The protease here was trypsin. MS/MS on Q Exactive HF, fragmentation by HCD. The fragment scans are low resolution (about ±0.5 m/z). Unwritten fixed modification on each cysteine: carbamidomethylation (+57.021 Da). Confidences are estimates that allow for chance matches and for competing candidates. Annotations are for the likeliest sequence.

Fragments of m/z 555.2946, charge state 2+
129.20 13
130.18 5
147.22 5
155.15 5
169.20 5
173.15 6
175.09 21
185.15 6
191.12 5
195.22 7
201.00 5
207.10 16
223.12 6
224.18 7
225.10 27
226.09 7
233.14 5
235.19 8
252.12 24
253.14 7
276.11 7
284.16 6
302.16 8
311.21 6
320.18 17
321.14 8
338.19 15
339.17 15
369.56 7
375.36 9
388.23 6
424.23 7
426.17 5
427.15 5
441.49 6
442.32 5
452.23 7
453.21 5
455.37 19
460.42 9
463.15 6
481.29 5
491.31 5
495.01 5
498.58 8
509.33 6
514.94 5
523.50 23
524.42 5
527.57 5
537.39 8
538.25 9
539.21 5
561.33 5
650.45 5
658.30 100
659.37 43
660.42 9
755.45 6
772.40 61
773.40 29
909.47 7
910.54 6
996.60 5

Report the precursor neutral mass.
In daltons, 1108.575, from (m/z − 1.00728) × 2.

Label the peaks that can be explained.
175.09: y1, 375.36: y3, 561.33: y4, 658.30: y5, 772.40: y6, 909.47: y7, 455.37: y7^2, 996.60: y8, 338.19: b3, 452.23: b4, 755.45: y6-NH3, 320.18: b3-H2O, 173.15: a2, 424.23: a4, 659.37: y5 M+1, 773.40: y6 M+1

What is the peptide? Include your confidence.
ISHNPWSLR, very strong, 99%

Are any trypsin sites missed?
No, none.